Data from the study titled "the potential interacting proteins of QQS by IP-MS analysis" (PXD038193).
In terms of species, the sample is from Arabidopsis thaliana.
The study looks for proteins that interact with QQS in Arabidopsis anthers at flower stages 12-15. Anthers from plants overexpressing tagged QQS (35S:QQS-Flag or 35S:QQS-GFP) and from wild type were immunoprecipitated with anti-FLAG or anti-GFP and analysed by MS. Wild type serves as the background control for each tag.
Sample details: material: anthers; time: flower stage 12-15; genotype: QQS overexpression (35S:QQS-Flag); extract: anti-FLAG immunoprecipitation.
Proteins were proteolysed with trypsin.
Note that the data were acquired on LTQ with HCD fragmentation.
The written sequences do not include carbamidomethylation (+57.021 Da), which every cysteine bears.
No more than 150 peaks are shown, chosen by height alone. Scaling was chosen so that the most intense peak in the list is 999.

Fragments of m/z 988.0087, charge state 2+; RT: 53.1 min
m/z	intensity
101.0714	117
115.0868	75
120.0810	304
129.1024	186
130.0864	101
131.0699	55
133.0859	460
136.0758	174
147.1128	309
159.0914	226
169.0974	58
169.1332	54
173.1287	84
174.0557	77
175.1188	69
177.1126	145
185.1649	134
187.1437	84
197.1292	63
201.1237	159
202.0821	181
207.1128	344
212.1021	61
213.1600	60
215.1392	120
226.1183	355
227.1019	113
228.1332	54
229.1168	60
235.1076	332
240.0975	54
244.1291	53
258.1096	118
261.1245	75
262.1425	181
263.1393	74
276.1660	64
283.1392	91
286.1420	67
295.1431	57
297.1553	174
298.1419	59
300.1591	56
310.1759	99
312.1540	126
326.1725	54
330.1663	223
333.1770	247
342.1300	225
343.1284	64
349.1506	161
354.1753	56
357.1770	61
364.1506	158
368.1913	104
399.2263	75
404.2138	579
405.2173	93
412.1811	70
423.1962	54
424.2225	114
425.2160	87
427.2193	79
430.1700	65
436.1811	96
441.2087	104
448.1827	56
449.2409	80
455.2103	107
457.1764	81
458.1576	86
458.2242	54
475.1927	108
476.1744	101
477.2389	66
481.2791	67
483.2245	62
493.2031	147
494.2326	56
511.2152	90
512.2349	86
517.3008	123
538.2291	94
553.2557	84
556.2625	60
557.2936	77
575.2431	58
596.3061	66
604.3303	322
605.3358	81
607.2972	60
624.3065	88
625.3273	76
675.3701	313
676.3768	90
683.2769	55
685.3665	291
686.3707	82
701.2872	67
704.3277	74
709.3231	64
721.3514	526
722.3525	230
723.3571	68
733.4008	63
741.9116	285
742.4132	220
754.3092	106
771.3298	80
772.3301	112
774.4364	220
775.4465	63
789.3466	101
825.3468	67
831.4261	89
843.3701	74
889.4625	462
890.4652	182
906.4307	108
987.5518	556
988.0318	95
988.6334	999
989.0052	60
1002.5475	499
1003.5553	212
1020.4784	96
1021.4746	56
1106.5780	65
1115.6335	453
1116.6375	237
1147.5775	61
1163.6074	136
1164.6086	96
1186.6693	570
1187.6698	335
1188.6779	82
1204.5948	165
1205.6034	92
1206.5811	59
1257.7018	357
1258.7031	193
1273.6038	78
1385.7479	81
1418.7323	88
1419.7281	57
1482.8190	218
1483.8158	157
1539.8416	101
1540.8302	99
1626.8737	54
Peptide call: SFNSGPQAALLDVASIAADK
Probability: 99%
Modifications: none
Elemental formula: C86H139N23O30
Calculated mass: 1974.0058 Da
Matched intensity: 52%
Bonds covered: 17 of 19
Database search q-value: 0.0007
Observed mass: 1974.003 Da
Termini: one end was not made by the enzyme
Order not fixed by the main ion series: S1-F2, P6-Q7
Assigned peaks:
  147.1128 y1
  262.1425 y2
  333.1770 y3
  404.2138 y4
  517.3008 y5
  604.3303 y6
  675.3701 y7
  774.4364 y8
  889.4625 y9
  1002.5475 y10
  1115.6335 y11
  1186.6693 y12
  1257.7018 y13
  1482.8190 y15
  741.9116 y15^2
  1539.8416 y16
  1626.8737 y17
  235.1076 b2
  349.1506 b3
  436.1811 b4
  493.2031 b5
  789.3466 b8
  129.1024 y1-18
  130.0864 y1-17
  244.1291 y2-18
  733.4008 y15-17^2
  475.1927 b5-18
  476.1744 b5-17
  701.2872 b7-17
  772.3301 b8-17
  843.3701 b9-17
  207.1128 a2
  173.1287 int(SI-28)
  201.1237 int(SI)
  202.0821 int(NS)
  226.1183 int(PQ)
  229.1168 int(LD)
  258.1096 int(AAD)
  283.1392 int(GPQ)
  286.1420 int(DVA)
  297.1553 int(PQA)
  354.1753 int(GPQA)
  368.1913 int(PQAA)
  399.2263 int(LDVA)
  481.2791 int(PQAAL)
  101.0714 immonium Q
  120.0810 immonium F
  405.2173 y4 M+1
  605.3358 y6 M+1
  676.3768 y7 M+1
  742.4132 y15^2 M+1
  775.4465 y8 M+1
  890.4652 y9 M+1
  1003.5553 y10 M+1
  1116.6375 y11 M+1
  1187.6698 y12 M+1
  1188.6779 y12 M+2
  1258.7031 y13 M+1
  1483.8158 y15 M+1